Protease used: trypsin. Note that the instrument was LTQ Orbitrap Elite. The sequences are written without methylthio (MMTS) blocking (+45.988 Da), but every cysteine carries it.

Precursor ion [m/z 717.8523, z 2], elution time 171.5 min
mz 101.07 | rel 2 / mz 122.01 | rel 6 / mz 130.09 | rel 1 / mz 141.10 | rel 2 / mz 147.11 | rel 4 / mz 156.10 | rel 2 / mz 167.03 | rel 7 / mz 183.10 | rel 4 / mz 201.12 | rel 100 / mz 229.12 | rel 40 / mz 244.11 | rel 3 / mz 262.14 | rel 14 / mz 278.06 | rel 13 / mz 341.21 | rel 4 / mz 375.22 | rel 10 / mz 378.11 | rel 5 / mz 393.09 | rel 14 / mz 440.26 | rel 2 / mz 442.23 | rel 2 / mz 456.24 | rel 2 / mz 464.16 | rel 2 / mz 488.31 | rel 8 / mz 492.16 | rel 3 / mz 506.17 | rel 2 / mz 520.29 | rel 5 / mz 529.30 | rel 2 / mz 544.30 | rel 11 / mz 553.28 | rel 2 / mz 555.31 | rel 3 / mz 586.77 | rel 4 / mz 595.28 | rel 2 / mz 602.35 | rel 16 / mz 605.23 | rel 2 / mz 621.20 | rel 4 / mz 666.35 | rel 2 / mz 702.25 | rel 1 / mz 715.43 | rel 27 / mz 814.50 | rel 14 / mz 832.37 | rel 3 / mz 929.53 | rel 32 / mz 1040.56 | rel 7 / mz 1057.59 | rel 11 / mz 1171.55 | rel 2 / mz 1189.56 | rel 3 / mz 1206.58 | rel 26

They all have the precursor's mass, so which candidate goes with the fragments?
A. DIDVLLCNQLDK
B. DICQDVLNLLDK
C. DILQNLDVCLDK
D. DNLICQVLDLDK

It's B: DICQDVLNLLDK. Counting the matched b and y ions gives 5 for A, 15 for B, 5 for C and 6 for D.

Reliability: 99%
Fragment assignments:
mz,ion
147.11,y1 +K
262.14,y2 +D
375.22,y3 +L
488.31,y4 +L
602.35,y5 +N
715.43,y6 +L
814.50,y7 +V
929.53,y8 +D
1057.59,y9 +Q
529.30,y9^2
1206.58,y10 +C
229.12,b2 +DI
378.11,b3 +C
506.17,b4 +Q
621.20,b5 +D
130.09,y1-NH3
1040.56,y9-NH3
520.29,y9-H2O^2
1189.56,y10-NH3
595.28,y10-NH3^2
702.25,b6-H2O
201.12,a2
278.06,int. CQ
393.09,int. CQD
442.23,int. DVLN
456.24,int. QDVL
492.16,int. CQDV
101.07,immonium Q